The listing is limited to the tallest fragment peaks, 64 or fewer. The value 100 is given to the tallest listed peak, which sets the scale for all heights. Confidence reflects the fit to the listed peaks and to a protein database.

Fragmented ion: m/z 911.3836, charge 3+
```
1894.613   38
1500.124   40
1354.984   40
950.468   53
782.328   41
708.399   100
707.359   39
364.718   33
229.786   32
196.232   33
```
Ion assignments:
- 782.328: y6
- 950.468: b8
Sequence: KAQLENHEPEEEEEEEM[+15.9949]ETEEK [60%]; something else [40%]
Measured neutral mass: 2731.129 Da

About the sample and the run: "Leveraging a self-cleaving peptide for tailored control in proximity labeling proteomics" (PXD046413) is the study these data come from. The sample originates from Homo sapiens. Sample conditions: material: cells; extract: streptavidin pull-down of biotinylated proteins. Proteolysis: trypsin. MS/MS acquired on Q Exactive HF. Fragment peaks have been charge-reduced to 1+ wherever their charge could be determined.